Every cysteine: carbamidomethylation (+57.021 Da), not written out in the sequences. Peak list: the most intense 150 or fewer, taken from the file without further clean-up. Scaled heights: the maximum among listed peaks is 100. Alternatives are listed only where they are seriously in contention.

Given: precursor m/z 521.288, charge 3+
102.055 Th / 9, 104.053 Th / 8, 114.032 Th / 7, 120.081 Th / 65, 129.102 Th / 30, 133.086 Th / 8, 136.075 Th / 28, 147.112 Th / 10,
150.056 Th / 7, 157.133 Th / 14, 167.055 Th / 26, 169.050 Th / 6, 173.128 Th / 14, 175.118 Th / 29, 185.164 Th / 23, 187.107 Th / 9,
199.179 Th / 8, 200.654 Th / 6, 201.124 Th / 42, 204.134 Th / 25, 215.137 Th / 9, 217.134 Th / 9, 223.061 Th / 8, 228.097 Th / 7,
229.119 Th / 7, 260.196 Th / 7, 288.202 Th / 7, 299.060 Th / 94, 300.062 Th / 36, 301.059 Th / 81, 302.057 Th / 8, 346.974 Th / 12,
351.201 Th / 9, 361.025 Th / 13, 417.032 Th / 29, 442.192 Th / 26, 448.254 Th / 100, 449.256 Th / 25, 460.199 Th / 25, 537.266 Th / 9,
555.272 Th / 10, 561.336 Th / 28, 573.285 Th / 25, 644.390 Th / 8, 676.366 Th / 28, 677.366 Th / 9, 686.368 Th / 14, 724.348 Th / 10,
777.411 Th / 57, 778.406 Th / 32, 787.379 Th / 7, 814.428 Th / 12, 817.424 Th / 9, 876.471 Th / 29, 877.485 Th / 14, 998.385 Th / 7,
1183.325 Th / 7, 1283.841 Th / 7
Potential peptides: {"TGSVDIIVTDLPFGK": "high"}
Modified residues: none
Formula: C71H116N16O23
Calculated mass: 1560.8399 Da
Share of listed intensity explained: 49%
Backbone bonds with an ion: 10 of 14
Organism: Homo sapiens
Measured neutral mass: 1560.842 Da
Interpreted peaks: 147.11 y1, 204.13 y2, 351.20 y3, 448.25 y4, 561.34 y5, 676.37 y6, 777.41 y7, 876.47 y8, 460.20 b5, 573.29 b6, 686.37 b7, 129.10 y1-H2O, 187.11 y2-NH3, 228.10 b3-H2O, 442.19 b5-H2O, 555.27 b6-H2O, 173.13 int. VT-CO, 201.12 int. VT, 229.12 int. DI, 120.08 imm(F), 449.26 y4 M+1, 677.37 y6 M+1

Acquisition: Sample source (organism): Homo sapiens. Sample details: material: colorectal tissue, microdissected cells (FFPE); clinical group: cancer. Cleaved with trypsin. Fragmentation = HCD.